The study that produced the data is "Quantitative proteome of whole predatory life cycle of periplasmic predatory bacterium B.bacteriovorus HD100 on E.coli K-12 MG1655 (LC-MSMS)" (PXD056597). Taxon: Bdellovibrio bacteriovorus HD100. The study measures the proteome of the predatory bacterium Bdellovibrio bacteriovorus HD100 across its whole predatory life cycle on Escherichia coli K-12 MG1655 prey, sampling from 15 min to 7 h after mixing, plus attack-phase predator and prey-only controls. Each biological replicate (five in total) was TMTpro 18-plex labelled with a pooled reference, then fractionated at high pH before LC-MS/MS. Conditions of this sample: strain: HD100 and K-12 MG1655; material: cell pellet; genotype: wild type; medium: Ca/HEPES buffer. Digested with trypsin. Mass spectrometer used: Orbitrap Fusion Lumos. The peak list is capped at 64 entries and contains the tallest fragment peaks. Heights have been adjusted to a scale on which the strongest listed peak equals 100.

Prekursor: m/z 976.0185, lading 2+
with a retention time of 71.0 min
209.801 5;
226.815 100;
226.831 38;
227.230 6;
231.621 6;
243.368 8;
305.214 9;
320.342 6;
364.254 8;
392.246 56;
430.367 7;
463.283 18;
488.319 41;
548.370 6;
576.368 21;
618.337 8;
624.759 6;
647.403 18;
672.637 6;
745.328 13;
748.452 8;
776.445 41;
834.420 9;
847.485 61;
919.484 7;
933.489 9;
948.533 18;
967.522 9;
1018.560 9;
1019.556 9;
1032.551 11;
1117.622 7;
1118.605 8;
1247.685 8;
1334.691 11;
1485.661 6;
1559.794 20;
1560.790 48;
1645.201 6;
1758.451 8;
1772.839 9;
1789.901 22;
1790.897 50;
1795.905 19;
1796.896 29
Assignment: (tmtpro)-SPESEVVQSTDSILR
Confidence: 90%
Modified residues: a TMTpro tag on the N-terminus | Elemental formula: C76[13C]7H140N20[15N]2O31 | Precursor mass error: -0.3 ppm | Matched intensity: 25% | Backbone bonds with an ion: 6 of 14 | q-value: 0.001 | Neutral mass: 1950.022 Da | Order not fixed by the main ion series: P2-E3, S4-E5, Q8-D11, S12-R15
Annotation: 488.319 (y4), 919.484 (y8), 1018.560 (y9), 1117.622 (y10), 1559.794 (y14), 392.246 (b1), 618.337 (b3), 834.420 (b5), 933.489 (b6), 1032.551 (b7), 364.254 (a1), 305.214 (whole tag), 1019.556 (y9 M+1)